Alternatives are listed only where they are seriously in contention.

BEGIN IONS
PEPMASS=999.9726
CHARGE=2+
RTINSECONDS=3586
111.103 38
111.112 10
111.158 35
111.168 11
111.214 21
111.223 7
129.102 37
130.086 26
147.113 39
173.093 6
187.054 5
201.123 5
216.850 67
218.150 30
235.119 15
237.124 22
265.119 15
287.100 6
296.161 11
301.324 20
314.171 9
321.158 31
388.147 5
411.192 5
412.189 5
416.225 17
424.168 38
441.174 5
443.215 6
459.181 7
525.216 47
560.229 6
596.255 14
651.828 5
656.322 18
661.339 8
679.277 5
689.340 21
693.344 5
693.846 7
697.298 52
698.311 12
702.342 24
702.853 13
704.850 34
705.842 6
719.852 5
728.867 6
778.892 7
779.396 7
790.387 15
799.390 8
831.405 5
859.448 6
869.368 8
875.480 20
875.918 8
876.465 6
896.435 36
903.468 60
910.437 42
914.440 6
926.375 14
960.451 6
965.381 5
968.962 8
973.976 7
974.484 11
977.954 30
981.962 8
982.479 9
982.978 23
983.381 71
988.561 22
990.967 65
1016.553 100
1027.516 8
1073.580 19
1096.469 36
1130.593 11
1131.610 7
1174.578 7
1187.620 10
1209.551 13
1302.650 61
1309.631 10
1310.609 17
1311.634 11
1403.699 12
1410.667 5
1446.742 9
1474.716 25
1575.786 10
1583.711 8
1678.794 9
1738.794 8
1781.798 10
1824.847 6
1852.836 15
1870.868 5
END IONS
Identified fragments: 147.11 y1 | 218.15 y2 | 321.16 y3 | 424.17 y4 | 525.22 y5 | 596.26 y6 | 697.30 y7 | 926.38 y10 | 983.38 y11 | 1096.47 y12 | 1209.55 y13 | 1310.61 y14 | 1583.71 y17 | 173.09 b2 | 416.23 b4 | 689.34 b7 | 790.39 b8 | 903.47 b9 | 1016.55 b10 | 1073.58 b11 | 1130.59 b12 | 1187.62 b13 | 1302.65 b14 | 651.83 b14++ | 1403.70 b15 | 702.34 b15++ | 1474.72 b16 | 1575.79 b17 | 1678.79 b18 | 1781.80 b19 | 1852.84 b20 | 129.10 y1-H2O | 130.09 y1-NH3 | 201.12 y2-NH3 | 679.28 y7-H2O | 965.38 y11-H2O | 693.34 b15-H2O++ | 693.85 b15-NH3++ | 728.87 b16-H2O++ | 779.40 b17-H2O++ | 875.48 a9 | 988.56 a10 | 1446.74 a16 | 1824.85 a20 | 990.97 precursor-H2O++ | 287.10 internal GGGD
Assignment: ATSRGCITIIGGGDTATCCAK (very strong)
Modifications: none
Mass error: -1.3 ppm
Explained intensity: 60%
Backbone bonds with an ion: 16 of 20
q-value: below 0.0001
Residues the ladder does not order: A1-T2, S3-R4, G5-I7

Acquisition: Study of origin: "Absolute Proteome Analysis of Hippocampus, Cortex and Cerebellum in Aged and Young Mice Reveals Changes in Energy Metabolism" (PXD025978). The sample analysed here came from Mus musculus. Sample conditions: strain: C57BL/10J; extract: SDS lysate, MED FASP LysC and trypsin digest. Digestion protease: trypsin. Acquired on Q Exactive HF with HCD.